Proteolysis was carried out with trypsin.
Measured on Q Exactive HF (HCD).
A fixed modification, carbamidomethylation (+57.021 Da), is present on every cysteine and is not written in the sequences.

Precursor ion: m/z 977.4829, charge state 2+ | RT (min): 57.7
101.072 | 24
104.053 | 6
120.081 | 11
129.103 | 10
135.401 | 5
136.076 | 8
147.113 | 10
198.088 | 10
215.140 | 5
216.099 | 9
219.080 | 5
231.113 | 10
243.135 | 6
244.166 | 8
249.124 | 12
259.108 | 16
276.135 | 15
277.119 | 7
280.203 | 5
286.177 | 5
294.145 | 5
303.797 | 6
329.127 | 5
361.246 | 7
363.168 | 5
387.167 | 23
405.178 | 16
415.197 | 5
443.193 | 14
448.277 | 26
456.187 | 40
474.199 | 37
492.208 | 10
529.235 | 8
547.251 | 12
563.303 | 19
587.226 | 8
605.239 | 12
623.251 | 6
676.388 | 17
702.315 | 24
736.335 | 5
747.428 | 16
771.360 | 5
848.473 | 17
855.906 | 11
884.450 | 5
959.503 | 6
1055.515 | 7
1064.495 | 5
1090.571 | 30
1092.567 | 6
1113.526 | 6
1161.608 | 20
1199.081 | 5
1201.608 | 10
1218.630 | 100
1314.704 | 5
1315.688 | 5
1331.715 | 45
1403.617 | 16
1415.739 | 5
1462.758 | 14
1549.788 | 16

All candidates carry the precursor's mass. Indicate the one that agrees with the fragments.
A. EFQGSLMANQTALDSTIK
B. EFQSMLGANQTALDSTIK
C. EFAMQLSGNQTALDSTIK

Answer: B (EFQSMLGANQTALDSTIK).

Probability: 99%
Ions assigned: 101.07 is imm(Q), 104.05 is imm(M), 120.08 is imm(F), 129.10 is y1-H2O, 147.11 is y1, 198.09 is int. QS-H2O, 215.14 is int. TI, 216.10 is int. QS, 219.08 is int. SM, 249.12 is a2, 259.11 is b2-H2O, 276.14 is int. FQ, 277.12 is b2, 286.18 is int. TAL, 361.25 is y3, 363.17 is int. FQS, 387.17 is b3-H2O, 405.18 is b3, 415.20 is int. ANQT, 448.28 is y4, 474.20 is b4-H2O, 492.21 is b4, 563.30 is y5, 605.24 is b5-H2O, 623.25 is b5, 676.39 is y6, 736.34 is b6, 747.43 is y7, 848.47 is y8, 959.50 is y9-NH3, 1090.57 is y10, 1161.61 is y11, 1201.61 is y12-NH3, 1218.63 is y12, 1314.70 is y13-NH3, 1331.72 is y13, 1462.76 is y14, 1549.79 is y15